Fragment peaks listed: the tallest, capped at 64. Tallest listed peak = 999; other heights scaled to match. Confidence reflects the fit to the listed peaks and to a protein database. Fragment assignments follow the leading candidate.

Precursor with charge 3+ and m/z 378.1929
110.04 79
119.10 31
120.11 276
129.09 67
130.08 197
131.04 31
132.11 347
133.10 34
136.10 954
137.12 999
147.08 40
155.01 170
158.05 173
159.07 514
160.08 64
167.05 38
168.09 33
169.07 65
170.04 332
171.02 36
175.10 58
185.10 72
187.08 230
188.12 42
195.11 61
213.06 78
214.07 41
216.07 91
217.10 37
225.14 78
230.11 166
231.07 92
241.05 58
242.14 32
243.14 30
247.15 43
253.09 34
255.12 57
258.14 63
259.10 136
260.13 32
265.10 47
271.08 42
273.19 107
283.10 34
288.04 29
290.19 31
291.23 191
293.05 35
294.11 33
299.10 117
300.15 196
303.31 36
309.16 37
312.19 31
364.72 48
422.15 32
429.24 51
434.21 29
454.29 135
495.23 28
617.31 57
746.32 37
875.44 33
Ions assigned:
| m/z | ion |
|---|---|
| 137.12 | y1-H2O |
| 136.10 | Imm-Y |
| 159.07 | Imm-W |
| 291.23 | y2 |
| 155.01 | y1 |
| 230.11 | a2 |
| 259.10 | b4^2 |
| 454.29 | y3 |
| 273.19 | y2-H2O |
| 258.14 | b2 |
| 617.31 | y4 |
| 309.16 | y4^2 |
| 746.32 | y5 |
| 875.44 | y6 |
Top hit: AWEEYYK[Label:13C(6)15N(2)]K[Label:13C(6)15N(2)] [near certain, 99%]
Calculated monoisotopic mass: 1131.5572 Da; Neutral mass: 1131.557 Da

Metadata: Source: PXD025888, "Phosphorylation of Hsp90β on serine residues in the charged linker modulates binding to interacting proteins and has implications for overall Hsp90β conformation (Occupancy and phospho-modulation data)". Sample source (organism): Homo sapiens. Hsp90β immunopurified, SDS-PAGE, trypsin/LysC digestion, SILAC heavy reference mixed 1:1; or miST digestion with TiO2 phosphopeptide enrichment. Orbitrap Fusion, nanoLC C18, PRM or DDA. Mass spectrometer used: Orbitrap Fusion. Fragments were measured at unit resolution, so match them within 0.5 m/z.